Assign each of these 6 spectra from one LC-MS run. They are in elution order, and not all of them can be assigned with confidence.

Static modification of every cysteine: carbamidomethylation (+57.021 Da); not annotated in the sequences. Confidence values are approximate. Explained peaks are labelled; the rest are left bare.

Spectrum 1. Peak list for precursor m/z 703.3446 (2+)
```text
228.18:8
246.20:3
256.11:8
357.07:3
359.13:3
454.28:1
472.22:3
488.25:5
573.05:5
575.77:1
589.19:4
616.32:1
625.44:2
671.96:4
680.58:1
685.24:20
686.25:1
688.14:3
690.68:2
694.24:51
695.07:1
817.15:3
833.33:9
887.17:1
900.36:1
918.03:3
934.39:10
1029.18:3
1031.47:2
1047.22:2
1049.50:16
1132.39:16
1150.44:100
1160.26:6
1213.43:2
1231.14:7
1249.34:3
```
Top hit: unidentified

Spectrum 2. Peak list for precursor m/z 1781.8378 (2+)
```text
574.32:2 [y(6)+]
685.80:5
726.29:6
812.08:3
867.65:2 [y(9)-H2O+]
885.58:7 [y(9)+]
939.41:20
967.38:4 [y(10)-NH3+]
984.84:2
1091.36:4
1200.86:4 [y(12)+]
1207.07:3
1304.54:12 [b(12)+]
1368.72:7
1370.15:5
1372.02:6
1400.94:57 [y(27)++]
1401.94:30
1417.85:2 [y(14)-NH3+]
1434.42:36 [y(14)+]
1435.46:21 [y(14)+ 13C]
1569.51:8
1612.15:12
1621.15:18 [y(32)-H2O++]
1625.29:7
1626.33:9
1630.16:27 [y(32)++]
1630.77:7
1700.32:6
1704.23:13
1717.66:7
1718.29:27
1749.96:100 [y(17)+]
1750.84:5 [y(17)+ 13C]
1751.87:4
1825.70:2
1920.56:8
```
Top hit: (ac)-M(ox)DSAGQDINLNSPNKGLLSDSM(ox)TDVPVDTGVAAR
Match confidence: fairly confident
Modified residues: acetylation on the N-terminus, oxidation on M1 and oxidation on M22; Species: Homo sapiens

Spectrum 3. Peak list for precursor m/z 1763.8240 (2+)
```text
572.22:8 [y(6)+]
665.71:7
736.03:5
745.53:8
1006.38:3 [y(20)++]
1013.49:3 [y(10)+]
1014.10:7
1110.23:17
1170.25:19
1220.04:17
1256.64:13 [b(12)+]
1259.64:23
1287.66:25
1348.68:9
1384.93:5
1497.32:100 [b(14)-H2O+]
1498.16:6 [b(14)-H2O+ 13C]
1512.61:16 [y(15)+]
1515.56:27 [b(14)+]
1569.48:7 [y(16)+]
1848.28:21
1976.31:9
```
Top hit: EVDPSTGELQSLQMPESEGPSSLDPSQEGPTGLK
Match confidence: tentative

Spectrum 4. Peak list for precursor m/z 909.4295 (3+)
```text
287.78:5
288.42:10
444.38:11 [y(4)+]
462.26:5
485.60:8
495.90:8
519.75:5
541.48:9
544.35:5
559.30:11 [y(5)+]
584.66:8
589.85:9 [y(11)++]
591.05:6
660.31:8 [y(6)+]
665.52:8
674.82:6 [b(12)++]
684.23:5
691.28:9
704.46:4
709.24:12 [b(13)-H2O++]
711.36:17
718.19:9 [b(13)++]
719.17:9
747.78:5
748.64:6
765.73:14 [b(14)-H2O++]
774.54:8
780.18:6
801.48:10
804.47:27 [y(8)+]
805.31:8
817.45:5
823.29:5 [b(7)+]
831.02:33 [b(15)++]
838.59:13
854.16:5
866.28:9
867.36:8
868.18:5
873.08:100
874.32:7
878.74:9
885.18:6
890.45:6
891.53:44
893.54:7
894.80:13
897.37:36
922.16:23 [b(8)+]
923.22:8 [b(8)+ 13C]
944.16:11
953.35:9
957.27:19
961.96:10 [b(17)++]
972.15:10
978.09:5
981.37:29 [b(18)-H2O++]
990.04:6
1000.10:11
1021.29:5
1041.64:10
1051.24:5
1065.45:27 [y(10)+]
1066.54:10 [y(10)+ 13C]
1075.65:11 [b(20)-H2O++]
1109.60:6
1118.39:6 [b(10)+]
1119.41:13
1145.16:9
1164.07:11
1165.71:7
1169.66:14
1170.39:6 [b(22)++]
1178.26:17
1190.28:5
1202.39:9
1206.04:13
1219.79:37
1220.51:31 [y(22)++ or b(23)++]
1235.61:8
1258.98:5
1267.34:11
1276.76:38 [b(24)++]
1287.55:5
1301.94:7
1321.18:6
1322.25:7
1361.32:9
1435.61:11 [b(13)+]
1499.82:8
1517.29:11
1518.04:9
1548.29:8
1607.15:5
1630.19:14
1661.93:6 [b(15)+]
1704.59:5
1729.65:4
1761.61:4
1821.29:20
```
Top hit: AESIDCM(ox)VPVTESLLCTGSTDGVIR
Match confidence: confident
Modified residues: oxidation on M7; Species: Homo sapiens

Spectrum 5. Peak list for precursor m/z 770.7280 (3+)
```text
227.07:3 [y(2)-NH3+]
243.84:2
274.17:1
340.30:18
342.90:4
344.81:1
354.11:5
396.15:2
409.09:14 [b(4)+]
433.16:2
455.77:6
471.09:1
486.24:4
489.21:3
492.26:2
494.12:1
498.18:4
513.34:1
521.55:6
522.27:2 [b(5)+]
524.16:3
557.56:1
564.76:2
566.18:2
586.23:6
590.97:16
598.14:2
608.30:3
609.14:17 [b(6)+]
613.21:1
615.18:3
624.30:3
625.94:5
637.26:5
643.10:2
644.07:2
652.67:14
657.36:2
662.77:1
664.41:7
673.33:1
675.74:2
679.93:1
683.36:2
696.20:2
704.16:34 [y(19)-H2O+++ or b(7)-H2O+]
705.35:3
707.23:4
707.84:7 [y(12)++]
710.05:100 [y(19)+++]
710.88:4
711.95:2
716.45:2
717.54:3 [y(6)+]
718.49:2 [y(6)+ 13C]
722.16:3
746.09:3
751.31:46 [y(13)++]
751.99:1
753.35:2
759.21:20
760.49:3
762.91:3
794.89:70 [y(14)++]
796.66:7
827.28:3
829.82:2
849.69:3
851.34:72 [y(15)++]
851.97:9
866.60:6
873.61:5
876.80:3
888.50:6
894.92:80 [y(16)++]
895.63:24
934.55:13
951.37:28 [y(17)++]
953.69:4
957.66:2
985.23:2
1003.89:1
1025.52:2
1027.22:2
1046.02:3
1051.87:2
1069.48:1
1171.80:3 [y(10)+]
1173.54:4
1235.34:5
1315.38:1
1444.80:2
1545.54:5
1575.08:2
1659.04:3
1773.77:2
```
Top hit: (pyro)-QAPELSLSSQDLELVTKEDPK
Match confidence: confident
Modified residues: cyclisation to pyroglutamate on the N-terminus; Species: Homo sapiens

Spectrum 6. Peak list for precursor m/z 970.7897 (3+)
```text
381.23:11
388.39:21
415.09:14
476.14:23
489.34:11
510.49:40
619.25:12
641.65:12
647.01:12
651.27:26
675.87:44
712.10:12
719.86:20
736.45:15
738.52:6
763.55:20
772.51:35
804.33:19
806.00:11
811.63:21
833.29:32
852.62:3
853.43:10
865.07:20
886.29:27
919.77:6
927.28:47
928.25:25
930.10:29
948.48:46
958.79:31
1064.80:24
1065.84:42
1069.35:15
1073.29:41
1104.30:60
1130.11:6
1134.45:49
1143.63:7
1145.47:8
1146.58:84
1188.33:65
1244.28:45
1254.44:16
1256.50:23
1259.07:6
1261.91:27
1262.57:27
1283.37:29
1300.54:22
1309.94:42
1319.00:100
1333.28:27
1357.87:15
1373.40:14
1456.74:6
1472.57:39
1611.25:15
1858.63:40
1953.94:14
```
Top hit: no peptide assigned

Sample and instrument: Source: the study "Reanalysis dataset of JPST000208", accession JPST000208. The sample analysed here came from Homo sapiens. Experimental condition: material: cultured cells; health: colorectal cancer; mixed cell lines: SW480 (non-metastatic) and SW620 (metastatic). The sample was digested using trypsin. Spectrometer: LTQ Orbitrap Velos. Fragment m/z values are accurate only to about 0.5.